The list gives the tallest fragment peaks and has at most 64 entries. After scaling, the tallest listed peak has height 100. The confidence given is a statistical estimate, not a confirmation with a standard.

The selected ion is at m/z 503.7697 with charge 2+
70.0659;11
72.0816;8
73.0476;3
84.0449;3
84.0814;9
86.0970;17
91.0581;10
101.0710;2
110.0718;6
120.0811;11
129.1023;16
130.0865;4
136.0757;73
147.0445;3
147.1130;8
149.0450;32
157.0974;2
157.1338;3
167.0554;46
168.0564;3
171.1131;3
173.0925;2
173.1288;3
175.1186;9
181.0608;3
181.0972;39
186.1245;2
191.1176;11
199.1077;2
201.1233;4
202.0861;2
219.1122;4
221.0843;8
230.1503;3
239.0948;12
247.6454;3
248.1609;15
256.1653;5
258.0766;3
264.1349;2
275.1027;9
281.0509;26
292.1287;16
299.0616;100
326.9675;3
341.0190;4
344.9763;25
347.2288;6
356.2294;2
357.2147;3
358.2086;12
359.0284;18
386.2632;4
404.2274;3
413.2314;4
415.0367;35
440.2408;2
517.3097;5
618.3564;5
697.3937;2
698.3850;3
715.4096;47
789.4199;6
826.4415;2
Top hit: YQPTIQTR
Assignment confidence: almost certain, 99%
Modified residues: none
Elemental formula: C44H71N13O14
Mass error: +0.5 ppm
Intensity explained: 30%
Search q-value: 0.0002
Source protein: PAN2-PAN3 deadenylation complex catalytic subunit Pan2 (Pan2, Q8BGF7)
Species: Mus musculus
Measured neutral mass: 1005.525 Da
Order taken from the database: Y1-Q2, Q6-T7
Ions assigned:
70.0659  Imm-P
84.0449  Imm-Q-NH3
86.0970  Imm-L/I
101.0710  Imm-Q
136.0757  Imm-Y
175.1186  y1+
264.1349  a2+
275.1027  b2-NH3+
292.1287  b2+
358.2086  y6++
404.2274  y3+
413.2314  y7-H2O++
517.3097  y4+
618.3564  y5+
697.3937  y6-H2O+
698.3850  y6-NH3+
715.4096  y6+
826.4415  y7-NH3+

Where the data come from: The sample derives from Mus musculus. Sample details: strain: NRAS-mutated mouse melanoma cells; material: cultured melanoma cells; medium: HAM F-12 with 10% fetal bovine serum; extract: anti-ARAF immunoprecipitation, on-bead tryptic digest. enzyme=trypsin. Acquired on Q Exactive HF-X with HCD.